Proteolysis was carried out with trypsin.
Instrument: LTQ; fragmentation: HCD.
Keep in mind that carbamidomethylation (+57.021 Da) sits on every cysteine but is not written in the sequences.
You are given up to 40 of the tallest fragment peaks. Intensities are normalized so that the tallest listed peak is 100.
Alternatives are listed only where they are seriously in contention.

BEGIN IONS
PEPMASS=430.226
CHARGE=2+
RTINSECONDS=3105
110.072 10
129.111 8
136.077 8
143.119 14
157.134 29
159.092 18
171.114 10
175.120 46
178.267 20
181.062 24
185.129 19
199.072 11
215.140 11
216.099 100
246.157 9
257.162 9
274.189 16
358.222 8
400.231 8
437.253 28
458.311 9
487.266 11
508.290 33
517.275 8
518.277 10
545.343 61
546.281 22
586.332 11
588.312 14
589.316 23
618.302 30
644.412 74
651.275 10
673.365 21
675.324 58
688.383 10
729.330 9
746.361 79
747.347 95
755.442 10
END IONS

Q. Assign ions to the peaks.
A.
| m/z | ion |
|---|---|
| 746.361 | y6 |
| 675.324 | y5 |
| 175.120 | y1 |
| 157.134 | a2 |
| 546.281 | y4 |
| 185.129 | b2 |
| 159.092 | W immonium |
| 729.330 | y6-NH3 |
| 246.157 | y2 |

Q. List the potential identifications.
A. IAENWAR
ID confidence: near certain, 98%

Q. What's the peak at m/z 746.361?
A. At m/z 746.361 the ion is y6, which denotes the last 6 residues (AENWAR), charge 1+.

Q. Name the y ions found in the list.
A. y1, y2, y4, y5 and y6.

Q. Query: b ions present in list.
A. b2.

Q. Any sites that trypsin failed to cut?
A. No, none.